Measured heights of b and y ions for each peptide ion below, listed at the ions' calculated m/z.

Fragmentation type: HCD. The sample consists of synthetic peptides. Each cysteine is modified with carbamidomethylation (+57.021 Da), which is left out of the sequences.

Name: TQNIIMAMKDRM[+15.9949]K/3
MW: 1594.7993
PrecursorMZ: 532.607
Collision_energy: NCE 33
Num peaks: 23
147.113 21 y1
230.114 65 b2
283.142 3 y4²⁺
294.148 4 y2
344.156 13 b3
347.189 2 y5²⁺
412.710 6 y6²⁺
448.228 17 y7²⁺
450.249 13 y3
457.241 5 b4
513.748 33 y8²⁺
565.276 11 y4
570.290 59 y9²⁺
626.832 34 y10²⁺
683.854 100 y11²⁺
693.371 13 y5
701.365 7 b6
747.883 8 y12²⁺
772.402 3 b7
824.412 13 y6
895.449 22 y7
1026.489 21 y8
1139.573 11 y9

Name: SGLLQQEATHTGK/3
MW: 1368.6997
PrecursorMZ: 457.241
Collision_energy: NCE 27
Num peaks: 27
145.061 19 b2
147.113 3 y1
204.134 8 y2
221.624 1 y4²⁺
258.145 64 b3
272.148 2 y5²⁺
305.182 13 y3
307.666 5 y6²⁺
371.229 11 b4
372.188 4 y7²⁺
436.217 14 y8²⁺
442.241 11 y4
499.287 3 b5
500.246 40 y9²⁺
533.270 1 b10²⁺
543.289 14 y5
556.788 100 y10²⁺
613.330 25 y11²⁺
614.326 24 y6
627.346 2 b6
641.841 23 y12²⁺
743.368 16 y7
756.389 1 b7
827.426 1 b8
871.427 22 y8
999.485 3 y9
1112.569 1 y10

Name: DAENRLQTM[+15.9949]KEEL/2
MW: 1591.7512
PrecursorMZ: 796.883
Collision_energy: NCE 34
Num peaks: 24
132.102 21 y1
187.071 27 b2
261.145 4 y2
316.114 10 b3
390.187 6 y3
414.204 6 b7²⁺
430.157 3 b4
464.728 9 b8²⁺
518.282 41 y4
586.258 43 b5
602.293 4 b10²⁺
639.330 7 y10²⁺
665.317 10 y5
666.814 70 b11²⁺
699.342 99 b6
703.851 3 y11²⁺
731.336 39 b12²⁺
739.369 10 y12²⁺
766.365 8 y6
827.401 100 b7
894.424 4 y7
928.448 46 b8
1075.484 44 b9
1203.579 8 b10

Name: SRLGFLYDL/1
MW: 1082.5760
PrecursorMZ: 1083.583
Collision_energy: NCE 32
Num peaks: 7
244.140 8 b2
357.224 4 b3
410.192 4 y3
561.314 3 b5
674.398 6 b6
837.462 6 b7
952.489 100 b8

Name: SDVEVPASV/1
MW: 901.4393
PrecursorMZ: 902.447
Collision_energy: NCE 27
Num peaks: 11
203.066 1 b2
205.118 6 y2
276.155 2 y3
302.135 13 b3
373.208 100 y4
431.177 45 b4
472.277 6 y5
530.246 17 b5
627.298 2 b6
698.336 2 b7
785.368 2 b8

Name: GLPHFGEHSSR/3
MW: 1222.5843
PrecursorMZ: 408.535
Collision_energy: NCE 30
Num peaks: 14
171.113 9 b2
175.119 9 y1
243.625 11 y4²⁺
262.151 5 y2
336.657 8 y6²⁺
349.183 27 y3
410.191 43 y7²⁺
478.720 100 y8²⁺
486.242 13 y4
527.247 47 y9²⁺
615.284 4 y5
672.306 37 y6
819.374 60 y7
956.433 5 y8